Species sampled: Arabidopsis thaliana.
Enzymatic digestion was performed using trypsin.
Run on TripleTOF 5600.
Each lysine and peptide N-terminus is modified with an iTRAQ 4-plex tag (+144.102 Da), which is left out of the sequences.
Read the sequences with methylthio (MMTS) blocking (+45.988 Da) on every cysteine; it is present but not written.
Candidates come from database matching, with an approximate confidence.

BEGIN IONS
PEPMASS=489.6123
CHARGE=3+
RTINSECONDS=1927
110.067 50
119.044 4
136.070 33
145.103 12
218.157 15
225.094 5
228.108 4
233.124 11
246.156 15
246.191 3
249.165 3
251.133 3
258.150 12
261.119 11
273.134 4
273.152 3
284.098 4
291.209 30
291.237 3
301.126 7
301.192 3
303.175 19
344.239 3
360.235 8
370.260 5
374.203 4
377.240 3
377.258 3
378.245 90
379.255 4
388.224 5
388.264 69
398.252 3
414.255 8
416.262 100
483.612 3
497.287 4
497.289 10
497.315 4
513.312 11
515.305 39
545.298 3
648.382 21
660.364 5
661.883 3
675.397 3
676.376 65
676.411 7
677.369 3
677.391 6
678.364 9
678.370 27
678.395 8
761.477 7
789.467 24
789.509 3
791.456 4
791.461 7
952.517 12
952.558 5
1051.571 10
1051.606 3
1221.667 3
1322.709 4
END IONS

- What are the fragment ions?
  y1 +K at 291.209 | y2 +S at 378.245 | y3 +H at 515.305 | y4 +Y at 678.370 | y5 +I at 791.456 | y7 +PY at 1051.571 | y9 +GL at 1221.667 | b1 +T at 246.156 | b2 +G at 303.175 | b3 +L at 416.262 | b4 +P at 513.312 | b5 +Y at 676.376 | b6 +I at 789.467 | b7 +Y at 952.517 | b8 2+ +H at 545.298 | y2-H2O at 360.235 | y3-H2O at 497.289 | y4-H2O at 660.364 | b3-H2O at 398.252 | a3 at 388.264 | a5 at 648.382 | precursor-H2O 3+ at 483.612 | int YH-CO at 273.134 | int YH at 301.126 | int LPY at 374.203

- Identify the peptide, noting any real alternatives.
  TGLPYIYHSK
P(correct): 99%
Close rivals: none

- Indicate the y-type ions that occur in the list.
  y1, y2, y3, y4, y5, y7 and y9.

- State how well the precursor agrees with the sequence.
  -1.5 ppm, based on a calculated m/z of 489.6130.

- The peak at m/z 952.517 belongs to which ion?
  The annotation at m/z 952.517 is b7, which stands for the first 7 residues (TGLPYIY), charge 1+.